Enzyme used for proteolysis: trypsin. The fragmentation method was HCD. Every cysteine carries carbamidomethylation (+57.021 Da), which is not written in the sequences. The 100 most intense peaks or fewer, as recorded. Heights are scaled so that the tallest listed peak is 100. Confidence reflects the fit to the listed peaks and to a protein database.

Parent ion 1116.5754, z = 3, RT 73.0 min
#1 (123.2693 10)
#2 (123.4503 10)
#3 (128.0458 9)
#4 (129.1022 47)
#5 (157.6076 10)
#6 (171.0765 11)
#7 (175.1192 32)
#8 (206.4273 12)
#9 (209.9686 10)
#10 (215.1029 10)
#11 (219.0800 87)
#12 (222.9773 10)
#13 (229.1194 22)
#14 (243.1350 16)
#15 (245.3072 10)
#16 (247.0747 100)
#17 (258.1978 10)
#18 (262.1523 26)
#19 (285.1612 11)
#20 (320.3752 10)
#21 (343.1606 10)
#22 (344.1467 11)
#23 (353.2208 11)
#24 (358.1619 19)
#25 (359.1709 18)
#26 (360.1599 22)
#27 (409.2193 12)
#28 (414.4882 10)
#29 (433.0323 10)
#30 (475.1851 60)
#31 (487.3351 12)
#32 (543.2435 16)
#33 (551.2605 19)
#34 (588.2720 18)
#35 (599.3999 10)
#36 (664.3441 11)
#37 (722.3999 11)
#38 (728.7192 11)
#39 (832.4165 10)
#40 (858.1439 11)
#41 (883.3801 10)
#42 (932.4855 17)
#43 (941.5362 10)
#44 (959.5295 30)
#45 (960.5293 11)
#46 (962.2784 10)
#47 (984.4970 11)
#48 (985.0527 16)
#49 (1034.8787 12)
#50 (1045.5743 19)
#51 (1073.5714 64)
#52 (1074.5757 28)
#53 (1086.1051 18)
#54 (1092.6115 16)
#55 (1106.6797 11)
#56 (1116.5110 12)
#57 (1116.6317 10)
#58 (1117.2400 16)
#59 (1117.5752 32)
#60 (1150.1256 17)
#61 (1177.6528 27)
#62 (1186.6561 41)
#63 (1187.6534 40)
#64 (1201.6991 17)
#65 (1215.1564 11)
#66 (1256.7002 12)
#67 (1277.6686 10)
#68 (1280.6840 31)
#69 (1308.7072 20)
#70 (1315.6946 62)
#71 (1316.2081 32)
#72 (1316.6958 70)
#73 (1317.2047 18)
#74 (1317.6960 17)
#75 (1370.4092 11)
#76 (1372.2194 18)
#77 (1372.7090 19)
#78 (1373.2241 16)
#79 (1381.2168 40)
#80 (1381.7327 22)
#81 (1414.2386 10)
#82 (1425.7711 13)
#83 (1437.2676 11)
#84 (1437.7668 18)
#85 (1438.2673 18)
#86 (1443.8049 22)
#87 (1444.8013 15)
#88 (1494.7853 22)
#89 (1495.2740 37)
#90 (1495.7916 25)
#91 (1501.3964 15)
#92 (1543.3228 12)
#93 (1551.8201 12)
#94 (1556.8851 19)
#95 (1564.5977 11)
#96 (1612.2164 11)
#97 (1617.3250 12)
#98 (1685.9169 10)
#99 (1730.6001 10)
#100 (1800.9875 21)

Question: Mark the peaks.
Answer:
y1 175.1192
a2 219.0800
int ID 229.1194
int LE 243.1350
b2 247.0747
int DLE 358.1619
b3 360.1599
b4 475.1851
y4 487.3351
b5 588.2720
y12++ 722.3999
y8 959.5295
y8 isotope 960.5293
y9 1073.5714
y9 isotope 1074.5757
y19++ 1150.1256
y10 1186.6561
y10 isotope 1187.6534
y20-NH3++ 1215.1564
y21++ 1280.6840
y11 1315.6946
y11 isotope 1316.6958
y11 2nd isotope 1317.6960
y23-NH3++ 1372.2194
y12-H2O 1425.7711
y24++ 1437.2676
y24++ isotope 1437.7668
y24++ 2nd isotope 1438.2673
y12 1443.8049
y12 isotope 1444.8013
y25++ 1494.7853
y25++ isotope 1495.2740
y13 1556.8851
y14 1685.9169

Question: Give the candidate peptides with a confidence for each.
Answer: DMIDLEANFEKIENELKEINTNQEALKR
Est. probability: 90%

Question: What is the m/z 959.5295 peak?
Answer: The annotation at m/z 959.5295 is y8, which stands for the last 8 residues (TNQEALKR), charge 1+.

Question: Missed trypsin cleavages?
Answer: Yes: after K11, K17 and K27 (3 in all).

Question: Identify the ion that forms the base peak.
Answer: m/z 247.0747 is due to b2, that is, the first 2 residues (DM), charge 1+.

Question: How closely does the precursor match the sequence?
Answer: Calculation gives m/z 1116.5644, hence an error of +9.8 ppm.